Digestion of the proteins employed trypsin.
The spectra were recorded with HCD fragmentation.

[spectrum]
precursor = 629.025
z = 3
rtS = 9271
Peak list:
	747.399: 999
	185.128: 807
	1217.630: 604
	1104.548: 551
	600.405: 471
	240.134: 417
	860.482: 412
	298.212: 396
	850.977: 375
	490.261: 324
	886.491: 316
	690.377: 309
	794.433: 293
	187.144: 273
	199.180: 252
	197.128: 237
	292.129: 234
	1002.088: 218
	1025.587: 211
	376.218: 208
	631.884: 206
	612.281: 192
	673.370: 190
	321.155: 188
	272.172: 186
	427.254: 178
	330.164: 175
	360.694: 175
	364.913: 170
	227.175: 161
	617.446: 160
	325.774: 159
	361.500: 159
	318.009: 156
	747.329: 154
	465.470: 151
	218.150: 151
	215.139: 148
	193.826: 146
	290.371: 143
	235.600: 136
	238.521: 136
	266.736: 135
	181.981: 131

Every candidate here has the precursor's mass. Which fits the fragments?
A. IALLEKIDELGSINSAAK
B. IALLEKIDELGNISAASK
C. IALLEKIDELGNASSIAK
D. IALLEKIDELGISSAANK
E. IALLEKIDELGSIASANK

IALLEKIDELGSINSAAK, listed as A.

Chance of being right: 0.99
Peak identities: 185.128 -> b2, 199.180 -> int(LL-CO), 218.150 -> y2, 227.175 -> int(LL), 298.212 -> b3, 376.218 -> y4, 427.254 -> int(ALLE), 490.261 -> y5, 673.370 -> y13++, 690.377 -> y7, 747.399 -> y8, 794.433 -> y15++, 850.977 -> y16++, 860.482 -> y9, 886.491 -> y17++, 1025.587 -> b9, 1104.548 -> y11, 1217.630 -> y12